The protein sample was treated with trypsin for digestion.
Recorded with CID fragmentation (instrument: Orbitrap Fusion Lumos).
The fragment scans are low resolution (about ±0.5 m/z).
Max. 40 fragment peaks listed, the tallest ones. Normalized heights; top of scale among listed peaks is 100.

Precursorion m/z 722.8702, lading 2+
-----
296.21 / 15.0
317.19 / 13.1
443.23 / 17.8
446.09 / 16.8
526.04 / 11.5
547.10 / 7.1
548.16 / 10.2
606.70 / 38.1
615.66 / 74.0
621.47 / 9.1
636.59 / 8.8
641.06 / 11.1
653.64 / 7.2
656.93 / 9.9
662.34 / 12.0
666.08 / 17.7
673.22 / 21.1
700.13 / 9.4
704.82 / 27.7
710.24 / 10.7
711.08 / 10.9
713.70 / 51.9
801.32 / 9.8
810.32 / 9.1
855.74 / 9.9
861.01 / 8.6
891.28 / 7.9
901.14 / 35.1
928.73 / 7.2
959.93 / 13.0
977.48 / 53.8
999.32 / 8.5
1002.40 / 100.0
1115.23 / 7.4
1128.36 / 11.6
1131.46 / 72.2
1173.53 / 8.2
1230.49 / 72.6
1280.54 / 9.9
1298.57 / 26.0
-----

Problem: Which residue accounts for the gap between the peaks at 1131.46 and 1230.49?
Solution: Peak-to-peak difference 99.03; matches valine (V), residue mass 99.07.

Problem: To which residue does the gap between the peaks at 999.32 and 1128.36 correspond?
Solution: A difference of 129.04 is observed; it matches glutamate (E), residue mass 129.04.

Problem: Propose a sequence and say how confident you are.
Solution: ITVETC[+125.0477]NIEGLK
Confidence: 99%

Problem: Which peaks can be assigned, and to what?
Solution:
* 317.19 = y3
* 446.09 = y4
* 673.22 = y6
* 901.14 = y7
* 1002.40 = y8
* 1131.46 = y9
* 1230.49 = y10
* 615.66 = y10 2+
* 443.23 = b4
* 999.32 = b8
* 1128.36 = b9
* 1298.57 = b11
* 606.70 = y10-H2O 2+
* 296.21 = b3-H2O
* 526.04 = b5-H2O
* 1280.54 = b11-H2O
* 713.70 = parent-H2O 2+

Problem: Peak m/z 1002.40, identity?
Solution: m/z 1002.40 corresponds to y8, i.e. the last 8 residues (TCNIEGLK), charge 1+.